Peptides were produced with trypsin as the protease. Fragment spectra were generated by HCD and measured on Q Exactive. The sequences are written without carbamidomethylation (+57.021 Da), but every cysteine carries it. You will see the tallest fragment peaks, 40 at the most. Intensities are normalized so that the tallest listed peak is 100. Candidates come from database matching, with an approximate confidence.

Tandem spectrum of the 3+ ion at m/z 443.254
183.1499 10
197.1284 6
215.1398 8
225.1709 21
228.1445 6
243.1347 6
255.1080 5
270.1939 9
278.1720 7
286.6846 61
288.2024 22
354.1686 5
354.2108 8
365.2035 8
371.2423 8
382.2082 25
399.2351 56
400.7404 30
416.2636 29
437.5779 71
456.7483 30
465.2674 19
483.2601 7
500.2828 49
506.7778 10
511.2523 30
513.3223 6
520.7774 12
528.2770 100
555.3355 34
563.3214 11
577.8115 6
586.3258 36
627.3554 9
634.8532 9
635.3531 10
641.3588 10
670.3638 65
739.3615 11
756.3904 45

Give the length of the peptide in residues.
Length: 10 residues.

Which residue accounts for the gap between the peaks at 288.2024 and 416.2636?
Observed difference: 128.0612. Matching residue: glutamine (Q). Residue mass: 128.0586.

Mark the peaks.
288.2024 (y2 +IR), 416.2636 (y3 +Q), 286.6846 (y4(2+) +R), 400.7404 (y6(2+) +ID), 586.3258 (y9(2+) +LEE), 270.1939 (b2 +RL), 399.2351 (b3 +E), 528.2770 (b4 +E), 641.3588 (b5 +I), 756.3904 (b6 +D), 456.7483 (b7(2+) +R), 520.7774 (b8(2+) +Q), 555.3355 (y4-17), 278.1720 (y4-17(2+)), 670.3638 (y5-17), 577.8115 (y9-17(2+)), 382.2082 (b3-17), 511.2523 (b4-17), 739.3615 (b6-17), 371.2423 (a3), 500.2828 (a4), 437.5779 (parent-17(3+)), 215.1398 (int(LE-28)), 243.1347 (int(LE))

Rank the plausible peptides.
RLEEIDRQIR - 99%

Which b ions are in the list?
b2, b3, b4, b5, b6, b7 and b8.